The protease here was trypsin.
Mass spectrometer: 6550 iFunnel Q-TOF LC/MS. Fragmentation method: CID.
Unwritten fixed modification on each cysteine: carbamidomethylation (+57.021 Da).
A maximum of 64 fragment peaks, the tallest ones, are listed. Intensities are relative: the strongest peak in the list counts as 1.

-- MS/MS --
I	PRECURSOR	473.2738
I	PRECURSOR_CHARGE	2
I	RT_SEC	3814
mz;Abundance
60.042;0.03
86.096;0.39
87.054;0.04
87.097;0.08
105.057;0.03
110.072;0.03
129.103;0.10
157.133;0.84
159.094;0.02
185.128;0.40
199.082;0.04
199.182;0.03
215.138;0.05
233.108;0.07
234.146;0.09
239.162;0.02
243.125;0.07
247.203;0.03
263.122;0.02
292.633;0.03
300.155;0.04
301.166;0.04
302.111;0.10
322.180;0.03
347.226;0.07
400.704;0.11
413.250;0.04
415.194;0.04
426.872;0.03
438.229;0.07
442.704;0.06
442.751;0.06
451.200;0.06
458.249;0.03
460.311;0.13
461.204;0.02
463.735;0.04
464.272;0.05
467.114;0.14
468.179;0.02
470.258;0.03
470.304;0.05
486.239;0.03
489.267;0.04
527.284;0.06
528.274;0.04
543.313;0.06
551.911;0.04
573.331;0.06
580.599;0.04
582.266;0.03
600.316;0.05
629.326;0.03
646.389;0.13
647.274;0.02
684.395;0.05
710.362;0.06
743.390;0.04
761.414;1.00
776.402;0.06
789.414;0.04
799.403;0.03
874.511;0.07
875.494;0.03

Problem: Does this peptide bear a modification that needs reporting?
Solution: Yes, it bears deamidation on N3.

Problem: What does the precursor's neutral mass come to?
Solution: (m/z − 1.00728) × 2 = 944.533 Da.

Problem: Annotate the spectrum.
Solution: {"234.146": "y2", "347.226": "y3", "460.311": "y4", "646.389": "y5", "761.414": "y6", "874.511": "y7", "185.128": "b2", "300.155": "b3", "486.239": "b4", "129.103": "y1-H2O", "157.133": "a2", "464.272": "p-H2O++", "302.111": "int N(+0.98)W", "86.096": "Imm-L/I", "159.094": "Imm-W"}

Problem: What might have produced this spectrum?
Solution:
1. ALN(+0.98)WLISK, 99%

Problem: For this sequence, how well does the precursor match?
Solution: Error -0.1 ppm vs. calculated m/z 473.2738.

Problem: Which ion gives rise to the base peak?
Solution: Identity of m/z 761.414: y6 - the last 6 residues (NWLISK), charge 1+.

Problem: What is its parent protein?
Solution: Apoptosis-inducing factor-A-like protein (L484_012596, W9QTD4, Morus notabilis), residues 180 to 187.